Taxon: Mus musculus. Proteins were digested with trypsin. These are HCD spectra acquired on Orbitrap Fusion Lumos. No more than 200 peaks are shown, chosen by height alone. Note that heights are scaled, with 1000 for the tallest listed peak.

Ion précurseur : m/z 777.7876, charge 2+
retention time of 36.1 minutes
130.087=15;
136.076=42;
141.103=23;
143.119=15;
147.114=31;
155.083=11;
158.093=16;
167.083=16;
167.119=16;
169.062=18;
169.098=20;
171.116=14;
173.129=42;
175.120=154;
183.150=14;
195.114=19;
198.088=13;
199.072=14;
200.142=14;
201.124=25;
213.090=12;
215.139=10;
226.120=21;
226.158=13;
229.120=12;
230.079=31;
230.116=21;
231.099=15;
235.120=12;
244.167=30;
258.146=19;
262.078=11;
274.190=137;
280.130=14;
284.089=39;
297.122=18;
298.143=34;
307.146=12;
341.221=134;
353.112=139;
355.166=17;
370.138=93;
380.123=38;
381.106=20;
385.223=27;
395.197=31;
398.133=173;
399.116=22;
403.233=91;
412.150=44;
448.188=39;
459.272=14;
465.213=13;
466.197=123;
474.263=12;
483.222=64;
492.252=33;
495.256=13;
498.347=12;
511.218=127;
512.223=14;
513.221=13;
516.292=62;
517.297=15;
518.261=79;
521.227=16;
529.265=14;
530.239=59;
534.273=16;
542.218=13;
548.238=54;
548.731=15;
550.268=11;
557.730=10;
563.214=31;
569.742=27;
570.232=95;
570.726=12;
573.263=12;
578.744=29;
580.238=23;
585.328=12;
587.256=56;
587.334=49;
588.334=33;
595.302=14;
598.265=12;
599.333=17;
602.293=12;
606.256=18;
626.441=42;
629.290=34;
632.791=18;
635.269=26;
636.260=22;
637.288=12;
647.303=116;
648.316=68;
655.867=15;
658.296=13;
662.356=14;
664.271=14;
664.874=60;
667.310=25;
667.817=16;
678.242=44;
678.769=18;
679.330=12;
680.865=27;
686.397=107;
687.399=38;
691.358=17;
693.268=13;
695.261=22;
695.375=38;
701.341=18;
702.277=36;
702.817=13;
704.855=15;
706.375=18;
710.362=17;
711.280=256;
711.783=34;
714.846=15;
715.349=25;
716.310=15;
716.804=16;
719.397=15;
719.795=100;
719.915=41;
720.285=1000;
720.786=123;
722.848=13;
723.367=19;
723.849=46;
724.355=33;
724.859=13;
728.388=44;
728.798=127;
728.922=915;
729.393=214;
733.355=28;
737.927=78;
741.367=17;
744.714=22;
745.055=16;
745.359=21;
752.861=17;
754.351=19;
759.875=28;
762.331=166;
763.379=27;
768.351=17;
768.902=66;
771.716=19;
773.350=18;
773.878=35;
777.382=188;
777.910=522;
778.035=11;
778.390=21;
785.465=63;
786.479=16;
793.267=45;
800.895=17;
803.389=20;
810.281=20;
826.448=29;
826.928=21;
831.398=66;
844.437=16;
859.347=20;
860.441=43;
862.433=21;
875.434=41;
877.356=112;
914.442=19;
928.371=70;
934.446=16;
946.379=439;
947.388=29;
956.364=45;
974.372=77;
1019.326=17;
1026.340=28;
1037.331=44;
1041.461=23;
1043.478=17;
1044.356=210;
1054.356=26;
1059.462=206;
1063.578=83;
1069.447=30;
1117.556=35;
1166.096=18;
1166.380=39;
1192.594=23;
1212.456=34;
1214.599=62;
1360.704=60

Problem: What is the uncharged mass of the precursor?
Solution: Neutral mass: 1553.561 Da; formula: (m/z − 1.00728) × 2.

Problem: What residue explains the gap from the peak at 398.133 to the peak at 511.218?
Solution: The peaks are 113.085 apart, matching leucine or isoleucine (L/I) with residue mass 113.084.

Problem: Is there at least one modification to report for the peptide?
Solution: Yes: cyclisation to pyroglutamate on the N-terminus and phosphorylation on S6.

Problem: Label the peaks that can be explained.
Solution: y1-NH3 = 158.093; b2 = 169.062; y1 = 175.120; y2 = 274.190; b3 = 284.089; a4 = 370.138; b4-H2O = 380.123; b4-NH3 = 381.106; y3-H2O = 385.223; b4 = 398.133; y3 = 403.233; a5 = 483.222; b5 = 511.218; b5 13C = 512.223; y4 = 518.261; y9-H3PO4 2+ = 530.239; b6-H3PO4 = 580.238; y10-H3PO4 2+ = 587.256; y5-H2O = 629.290; y5 = 647.303; b7-H3PO4 = 695.261; prec-H3PO4 2+ = 728.798; y6 = 762.331; y7-H2O = 859.347; y7 = 877.356; y8-H3PO4 = 946.379; y8-H3PO4 13C = 947.388; y8-H2O = 1026.340; y8 = 1044.356; y9-H3PO4 = 1059.462

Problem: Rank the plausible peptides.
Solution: (pyro)-QGDNIS(ph)DDEDEVR
Estimated confidence: 0.99

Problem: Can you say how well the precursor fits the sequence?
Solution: Compared with the calculated m/z (777.7832), the error amounts to +5.6 ppm.